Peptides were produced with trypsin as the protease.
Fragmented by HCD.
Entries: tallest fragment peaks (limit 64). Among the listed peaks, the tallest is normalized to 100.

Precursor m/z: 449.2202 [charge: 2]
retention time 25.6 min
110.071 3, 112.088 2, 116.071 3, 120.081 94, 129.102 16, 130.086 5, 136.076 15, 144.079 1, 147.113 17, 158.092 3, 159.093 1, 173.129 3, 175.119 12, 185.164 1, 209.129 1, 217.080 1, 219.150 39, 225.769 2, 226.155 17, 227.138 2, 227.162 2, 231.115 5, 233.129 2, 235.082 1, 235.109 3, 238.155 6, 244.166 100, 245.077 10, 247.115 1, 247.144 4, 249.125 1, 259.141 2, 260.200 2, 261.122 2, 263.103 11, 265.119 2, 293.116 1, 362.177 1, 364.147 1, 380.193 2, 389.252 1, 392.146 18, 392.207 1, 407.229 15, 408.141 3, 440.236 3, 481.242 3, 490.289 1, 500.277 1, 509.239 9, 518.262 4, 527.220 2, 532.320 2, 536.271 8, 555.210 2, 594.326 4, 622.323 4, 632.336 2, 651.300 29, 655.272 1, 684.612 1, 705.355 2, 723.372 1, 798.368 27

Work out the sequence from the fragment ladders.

Precursor (2+) at m/z 449.2202: neutral mass 896.426 Da.

Take water plus a proton (19.018) as the start and read the y series from the C-terminus:
y1 147.113: +128.095 = K
y2 244.166: +97.053 = P
y3 407.229: +163.063 = Y
y4 536.271: +129.042 = E
y5 651.300: +115.029 = D
y6 798.368: +147.068 = F
Delta (MH+ - last y): 99.07 = V

The assignment is VFDEYPK, and calculation gives its mass as 896.428 Da.

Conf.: 0.99
Ion assignments: 147.113 y1, 244.166 y2, 407.229 y3, 536.271 y4, 651.300 y5, 798.368 y6, 247.144 b2, 129.102 y1-H2O, 130.086 y1-NH3, 226.155 y2-H2O, 227.138 y2-NH3, 518.262 y4-H2O, 219.150 a2, 217.080 int(DE-CO), 233.129 int(YP-CO), 235.109 int(FD-CO), 245.077 int(DE), 261.122 int(YP), 263.103 int(FD), 392.146 int(FDE), 408.141 int(DEY), 555.210 int(FDEY), 120.081 imm. F, 136.076 imm. Y